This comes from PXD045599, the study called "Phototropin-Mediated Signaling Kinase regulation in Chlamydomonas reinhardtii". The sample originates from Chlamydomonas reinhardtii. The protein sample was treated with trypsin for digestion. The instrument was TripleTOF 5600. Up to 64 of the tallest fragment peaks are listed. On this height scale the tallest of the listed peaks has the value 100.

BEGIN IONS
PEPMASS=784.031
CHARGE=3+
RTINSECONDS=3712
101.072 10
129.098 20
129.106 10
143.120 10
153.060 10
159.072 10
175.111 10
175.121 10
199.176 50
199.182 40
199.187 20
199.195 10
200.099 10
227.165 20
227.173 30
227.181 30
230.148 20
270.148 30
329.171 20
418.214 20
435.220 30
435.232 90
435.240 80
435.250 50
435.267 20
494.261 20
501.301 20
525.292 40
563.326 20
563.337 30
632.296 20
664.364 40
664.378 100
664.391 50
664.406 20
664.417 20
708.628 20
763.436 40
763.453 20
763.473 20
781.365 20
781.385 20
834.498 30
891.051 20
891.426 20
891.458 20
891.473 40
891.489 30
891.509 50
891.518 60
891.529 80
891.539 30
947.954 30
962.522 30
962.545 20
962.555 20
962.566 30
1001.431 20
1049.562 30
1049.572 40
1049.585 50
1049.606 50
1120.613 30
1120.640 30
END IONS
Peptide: LLMNS[+79.9663]M[+15.9949]EDEAASAGAVTKPYR [0.55]; or LLM[+15.9949]NS[+79.9663]MEDEAASAGAVTKPYR [0.40]
The doubt is over which residue is modified.
Protein's organism: Chlamydomonas reinhardtii
What each peak is (best match): 175.121 [y1+], 435.232 [y3+], 563.326 [y4+], 664.378 [y5+], 763.453 [y6+], 834.498 [y7+], 891.509 [y8+], 962.545 [y9+], 1049.572 [y10+], 525.292 [y10++], 1120.613 [y11+], 708.628 [y19+++], 227.173 [b2+], 418.214 [y3-NH3+], 199.182 [a2+]